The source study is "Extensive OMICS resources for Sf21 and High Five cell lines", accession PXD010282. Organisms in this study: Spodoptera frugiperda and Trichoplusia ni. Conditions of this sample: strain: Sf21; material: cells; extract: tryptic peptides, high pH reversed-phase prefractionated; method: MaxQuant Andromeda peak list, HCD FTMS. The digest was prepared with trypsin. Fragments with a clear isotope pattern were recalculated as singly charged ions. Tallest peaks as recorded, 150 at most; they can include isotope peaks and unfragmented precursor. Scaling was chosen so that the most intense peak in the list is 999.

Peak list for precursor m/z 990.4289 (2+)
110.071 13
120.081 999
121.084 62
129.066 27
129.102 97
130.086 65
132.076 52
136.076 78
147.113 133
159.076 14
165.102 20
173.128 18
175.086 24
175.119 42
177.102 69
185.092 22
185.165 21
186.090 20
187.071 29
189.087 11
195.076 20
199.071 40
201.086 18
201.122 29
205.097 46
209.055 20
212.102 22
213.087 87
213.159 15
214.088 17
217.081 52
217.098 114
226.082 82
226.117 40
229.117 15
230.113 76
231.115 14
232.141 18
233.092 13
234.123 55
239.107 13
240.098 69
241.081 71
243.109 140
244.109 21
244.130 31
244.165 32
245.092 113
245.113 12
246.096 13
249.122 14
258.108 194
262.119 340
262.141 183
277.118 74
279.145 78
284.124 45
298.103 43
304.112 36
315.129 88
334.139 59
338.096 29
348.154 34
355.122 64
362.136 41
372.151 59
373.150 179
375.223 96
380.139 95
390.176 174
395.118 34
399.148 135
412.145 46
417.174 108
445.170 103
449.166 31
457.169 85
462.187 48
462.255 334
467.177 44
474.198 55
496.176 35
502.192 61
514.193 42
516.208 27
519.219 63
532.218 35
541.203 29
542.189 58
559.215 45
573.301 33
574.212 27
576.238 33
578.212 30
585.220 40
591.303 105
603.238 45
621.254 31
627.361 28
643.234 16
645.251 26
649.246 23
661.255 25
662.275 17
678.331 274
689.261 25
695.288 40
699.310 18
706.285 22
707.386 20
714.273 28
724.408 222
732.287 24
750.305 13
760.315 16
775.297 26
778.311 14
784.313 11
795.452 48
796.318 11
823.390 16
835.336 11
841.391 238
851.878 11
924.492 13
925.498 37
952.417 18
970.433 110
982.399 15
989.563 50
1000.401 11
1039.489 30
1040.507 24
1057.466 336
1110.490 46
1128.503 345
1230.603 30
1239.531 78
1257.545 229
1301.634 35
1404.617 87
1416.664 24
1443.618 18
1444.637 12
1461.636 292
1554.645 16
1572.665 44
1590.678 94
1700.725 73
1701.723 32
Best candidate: FNQEGFEASEYSESLDK
Certainty: 0.99
Modifications: none; Intensity explained: 67%; Cleavages seen: 15 of 16; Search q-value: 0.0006; Neutral mass: 1978.843 Da; Order taken from the database: F1-N2
Explained peaks:
imm F 120.08
imm F M+1 121.08
y1-H2O 129.10
y1-NH3 130.09
imm Y 136.08
y1 147.11
int. AS 159.08
int. SL-CO 173.13
int. GF-CO 177.10
int. EG 187.07
int. SE-CO 189.09
int. SE-H2O 199.07
int. EA 201.09
int. SL 201.12
int. GF 205.10
int. SE 217.08
int. LD 229.12
int. QE-CO 230.11
int. QE-CO M+1 231.12
a2 234.12
int. QE-H2O 240.10
int. NQ 243.11
b2-H2O 244.11
y2-H2O 244.13
b2-NH3 245.09
b2-NH3 M+1 246.10
int. FE-CO 249.12
int. QE 258.11
b2 262.12
y2 262.14
int. FE 277.12
int. SES 304.11
int. QEG 315.13
int. EGF 334.14
int. FEA 348.15
int. NQE 372.15
b3-NH3 373.15
y3 375.22
b3 390.18
y4 462.26
int. SEYS 467.18
b4-NH3 502.19
b4 519.22
b5-NH3 559.22
b5 576.24
y5 591.30
y6 678.33
b6-NH3 706.29
y7-H2O 823.39
y7 841.39
y8-H2O 952.42
y8 970.43
y9 1057.47
y10-H2O 1110.49
y10 1128.50
y11-H2O 1239.53
y11 1257.55
y12 1404.62
y13-H2O 1443.62
y13 1461.64
y14-H2O 1572.67
y14 1590.68